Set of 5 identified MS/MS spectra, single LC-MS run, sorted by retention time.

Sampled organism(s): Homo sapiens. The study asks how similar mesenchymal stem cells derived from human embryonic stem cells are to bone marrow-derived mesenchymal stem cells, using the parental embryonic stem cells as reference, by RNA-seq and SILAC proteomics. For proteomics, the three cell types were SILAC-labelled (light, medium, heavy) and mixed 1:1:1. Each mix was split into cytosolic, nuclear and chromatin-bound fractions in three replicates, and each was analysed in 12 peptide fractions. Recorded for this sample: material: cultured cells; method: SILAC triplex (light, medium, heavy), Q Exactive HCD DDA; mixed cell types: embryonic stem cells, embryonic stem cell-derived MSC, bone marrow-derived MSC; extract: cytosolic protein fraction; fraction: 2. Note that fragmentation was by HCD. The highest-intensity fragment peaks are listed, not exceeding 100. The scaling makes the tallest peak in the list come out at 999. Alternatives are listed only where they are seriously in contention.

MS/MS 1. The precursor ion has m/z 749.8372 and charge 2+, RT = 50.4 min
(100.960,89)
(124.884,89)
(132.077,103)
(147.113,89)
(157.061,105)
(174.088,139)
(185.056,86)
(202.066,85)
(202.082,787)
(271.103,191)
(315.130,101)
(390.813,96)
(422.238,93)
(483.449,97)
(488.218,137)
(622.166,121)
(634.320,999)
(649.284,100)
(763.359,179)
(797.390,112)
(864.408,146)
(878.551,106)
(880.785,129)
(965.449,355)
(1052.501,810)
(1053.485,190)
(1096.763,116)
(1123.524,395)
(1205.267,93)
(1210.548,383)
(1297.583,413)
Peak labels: 147.11 is y1; 422.24 is y3; 634.32 is y5; 763.36 is y6; 864.41 is y7; 965.45 is y8; 1052.50 is y9; 1123.52 is y10; 1210.55 is y11; 1297.58 is y12; 202.08 is b2; 185.06 is b2-17; 271.10 is b3-18; 174.09 is a2
Best match: NSSSASTTEPDFQK (99%)
Mods: none
Monoisotopic mass: 1497.6583 Da
Intensity explained: 73%
Organism: Homo sapiens
Neutral mass: 1497.660 Da

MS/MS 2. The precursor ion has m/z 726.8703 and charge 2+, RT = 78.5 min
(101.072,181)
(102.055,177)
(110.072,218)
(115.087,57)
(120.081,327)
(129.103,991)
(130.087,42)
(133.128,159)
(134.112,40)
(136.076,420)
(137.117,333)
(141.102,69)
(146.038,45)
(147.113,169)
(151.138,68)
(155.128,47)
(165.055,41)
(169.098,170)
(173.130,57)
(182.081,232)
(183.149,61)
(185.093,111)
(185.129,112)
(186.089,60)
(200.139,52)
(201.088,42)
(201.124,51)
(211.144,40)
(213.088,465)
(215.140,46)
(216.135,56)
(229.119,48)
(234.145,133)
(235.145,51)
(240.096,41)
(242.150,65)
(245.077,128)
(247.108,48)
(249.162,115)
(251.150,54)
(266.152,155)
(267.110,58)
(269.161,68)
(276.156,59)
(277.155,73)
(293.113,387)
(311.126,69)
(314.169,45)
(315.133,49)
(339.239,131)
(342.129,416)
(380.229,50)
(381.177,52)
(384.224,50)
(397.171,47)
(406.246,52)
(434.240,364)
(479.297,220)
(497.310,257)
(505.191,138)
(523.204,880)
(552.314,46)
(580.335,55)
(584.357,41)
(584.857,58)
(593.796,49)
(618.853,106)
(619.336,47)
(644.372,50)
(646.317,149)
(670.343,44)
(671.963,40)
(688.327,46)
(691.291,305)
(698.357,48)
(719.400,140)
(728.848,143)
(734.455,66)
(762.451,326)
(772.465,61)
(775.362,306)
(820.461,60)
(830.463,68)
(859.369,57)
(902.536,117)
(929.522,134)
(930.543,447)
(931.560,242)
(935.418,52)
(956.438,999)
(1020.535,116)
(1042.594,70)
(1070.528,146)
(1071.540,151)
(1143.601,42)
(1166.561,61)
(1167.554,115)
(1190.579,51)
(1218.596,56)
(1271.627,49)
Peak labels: 182.08 is y1; 311.13 is y2; 523.20 is y4; 691.29 is y6; 956.44 is y9; 1166.56 is y11; 384.22 is b4; 497.31 is b5; 762.45 is b8; 930.54 is b10; 293.11 is y2-18; 505.19 is y4-18; 269.16 is b3-18; 479.30 is b5-18; 734.46 is a8; 266.15 is internal PPA; 339.24 is internal KPL; 342.13 is internal PDE; 381.18 is internal PAPD; 434.24 is internal PPAPA; 102.06 is immonium E; 136.08 is immonium Y
Best match: ASKPLPPAPAPDEY (99%)
Mods: none
Monoisotopic mass: 1451.7296 Da
Intensity explained: 43%
Organism: Homo sapiens
Neutral mass: 1451.726 Da

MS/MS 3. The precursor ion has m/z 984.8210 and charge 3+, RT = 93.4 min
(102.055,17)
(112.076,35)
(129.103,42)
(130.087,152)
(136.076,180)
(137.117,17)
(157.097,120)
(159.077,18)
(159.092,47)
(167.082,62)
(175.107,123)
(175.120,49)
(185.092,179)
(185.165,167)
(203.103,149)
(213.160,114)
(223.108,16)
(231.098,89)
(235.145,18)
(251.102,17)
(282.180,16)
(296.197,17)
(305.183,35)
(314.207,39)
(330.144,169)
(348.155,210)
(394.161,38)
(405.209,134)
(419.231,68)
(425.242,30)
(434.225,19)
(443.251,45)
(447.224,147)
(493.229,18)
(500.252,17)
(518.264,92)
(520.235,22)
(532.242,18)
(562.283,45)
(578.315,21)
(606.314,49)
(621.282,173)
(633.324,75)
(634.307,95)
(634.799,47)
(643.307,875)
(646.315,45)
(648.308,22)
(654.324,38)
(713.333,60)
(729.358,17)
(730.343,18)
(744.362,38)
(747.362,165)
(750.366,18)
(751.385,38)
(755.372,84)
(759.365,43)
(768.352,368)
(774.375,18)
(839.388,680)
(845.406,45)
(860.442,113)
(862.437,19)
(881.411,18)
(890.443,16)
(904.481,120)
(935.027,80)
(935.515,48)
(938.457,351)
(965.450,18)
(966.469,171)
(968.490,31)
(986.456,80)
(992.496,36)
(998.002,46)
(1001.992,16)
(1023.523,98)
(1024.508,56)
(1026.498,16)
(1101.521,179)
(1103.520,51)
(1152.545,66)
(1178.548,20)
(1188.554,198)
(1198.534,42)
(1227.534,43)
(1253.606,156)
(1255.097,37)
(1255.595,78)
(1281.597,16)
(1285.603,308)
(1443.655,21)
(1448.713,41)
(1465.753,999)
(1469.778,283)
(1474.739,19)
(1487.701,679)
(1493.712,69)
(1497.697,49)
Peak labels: 175.12 is y1; 405.21 is y3; 520.24 is y4; 621.28 is y5; 768.35 is y6; 839.39 is y7; 938.46 is y8; 1101.52 is y9; 1188.55 is y10; 1285.60 is y11; 643.31 is y11(2+); 1487.70 is y13; 1465.75 is b13; 634.31 is y11-18(2+); 634.80 is y11-17(2+); 1448.71 is b13-17; 157.10 is internal PS-28; 167.08 is internal PS-18; 175.11 is internal TT-28; 185.09 is internal PS; 203.10 is internal TT; 223.11 is internal SY-28; 231.10 is internal TE; 251.10 is internal SY; 330.14 is internal PSY-18; 348.16 is internal PSY; 419.23 is internal VAFT; 447.22 is internal PSYV; 518.26 is internal PSYVA; 102.06 is immonium E; 136.08 is immonium Y
Best match: [Acetyl]-GRVEILANDQGNRTTPSYVAFTDTER (90%)
Mods: acetylation on the N-terminus
Monoisotopic mass: 2951.4373 Da
Intensity explained: 65%
Neutral mass: 2951.441 Da

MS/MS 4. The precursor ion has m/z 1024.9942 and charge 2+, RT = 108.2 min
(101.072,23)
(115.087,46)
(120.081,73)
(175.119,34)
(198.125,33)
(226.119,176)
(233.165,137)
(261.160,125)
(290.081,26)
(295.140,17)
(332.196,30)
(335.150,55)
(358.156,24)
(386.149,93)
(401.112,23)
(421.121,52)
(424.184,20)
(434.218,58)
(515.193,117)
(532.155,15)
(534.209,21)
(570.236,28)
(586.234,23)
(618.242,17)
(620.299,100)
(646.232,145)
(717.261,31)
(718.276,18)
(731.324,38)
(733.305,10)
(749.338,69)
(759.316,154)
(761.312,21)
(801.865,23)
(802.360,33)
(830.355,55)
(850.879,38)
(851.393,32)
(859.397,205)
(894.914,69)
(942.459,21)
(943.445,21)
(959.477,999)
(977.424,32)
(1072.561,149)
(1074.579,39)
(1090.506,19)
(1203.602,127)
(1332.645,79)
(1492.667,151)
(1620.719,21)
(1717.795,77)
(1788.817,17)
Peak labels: 175.12 is y1; 335.15 is y2; 434.22 is y3; 620.30 is y4; 749.34 is y5; 959.48 is y7; 1072.56 is y8; 1203.60 is y9; 1332.65 is y10; 1492.67 is y11; 1717.80 is y13; 859.40 is y13(2+); 1788.82 is y14; 894.91 is y14(2+); 261.16 is b2; 332.20 is b3; 977.42 is b8; 1090.51 is b9; 731.32 is y5-18; 942.46 is y7-17; 801.87 is y12-18(2+); 802.36 is y12-17(2+); 850.88 is y13-17(2+); 233.17 is a2; 198.13 is internal PQ-28; 226.12 is internal PQ; 290.08 is internal C[Carbamidomethyl]E; 386.15 is internal PQC[Carbamidomethyl]; 421.12 is internal C[Carbamidomethyl]EM; 515.19 is internal PQC[Carbamidomethyl]E; 534.21 is internal C[Carbamidomethyl]EMI; 646.23 is internal PQC[Carbamidomethyl]EM; 759.32 is internal PQC[Carbamidomethyl]EMI; 101.07 is immonium Q; 120.08 is immonium F
Best match: FIAPQC[Carbamidomethyl]EMIPIEWVC[Carbamidomethyl]R (99%)
Mods: carbamidomethylation on C6 and carbamidomethylation on C15
Monoisotopic mass: 2047.9682 Da
Intensity explained: 89%
Organism: Homo sapiens
Neutral mass: 2047.974 Da

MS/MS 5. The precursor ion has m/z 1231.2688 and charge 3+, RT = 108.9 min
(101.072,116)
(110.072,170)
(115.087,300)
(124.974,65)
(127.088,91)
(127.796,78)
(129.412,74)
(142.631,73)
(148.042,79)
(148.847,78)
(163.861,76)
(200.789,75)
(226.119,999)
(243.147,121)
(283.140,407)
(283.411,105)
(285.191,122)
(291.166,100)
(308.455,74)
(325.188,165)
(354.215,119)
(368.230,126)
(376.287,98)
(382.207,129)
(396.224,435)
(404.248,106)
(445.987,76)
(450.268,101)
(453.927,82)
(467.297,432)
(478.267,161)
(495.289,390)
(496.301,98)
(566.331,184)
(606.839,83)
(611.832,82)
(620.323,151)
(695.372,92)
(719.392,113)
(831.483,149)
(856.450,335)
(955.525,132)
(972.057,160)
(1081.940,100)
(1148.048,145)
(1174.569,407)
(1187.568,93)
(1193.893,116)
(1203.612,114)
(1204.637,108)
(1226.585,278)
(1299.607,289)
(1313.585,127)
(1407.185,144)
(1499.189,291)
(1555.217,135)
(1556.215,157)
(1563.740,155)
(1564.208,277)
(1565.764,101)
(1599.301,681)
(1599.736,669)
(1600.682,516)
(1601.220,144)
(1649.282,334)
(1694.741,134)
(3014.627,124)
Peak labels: 291.17 is y3; 404.25 is y4; 620.32 is y6; 719.39 is y7; 856.45 is y8; 955.53 is y9; 478.27 is y9(2+); 1148.05 is y20(2+); 1299.61 is y23(2+); 1499.19 is y27(2+); 1563.74 is y28(2+); 1174.57 is y32(3+); 396.22 is b4; 495.29 is b5; 566.33 is b6; 695.37 is b7; 1187.57 is b22(2+); 1555.22 is y28-17(2+); 368.23 is a4; 467.30 is a5; 283.14 is internal GPQ; 325.19 is internal PQV; 382.21 is internal GPQV; 101.07 is immonium Q; 110.07 is immonium H
Best match: LGPQVAEGENVFGVC[Carbamidomethyl]HIFASFNDTFVHVTDLSGK (90%)
Mods: carbamidomethylation on C15
Monoisotopic mass: 3690.7777 Da
Intensity explained: 41%
Organism: Homo sapiens
Neutral mass: 3690.785 Da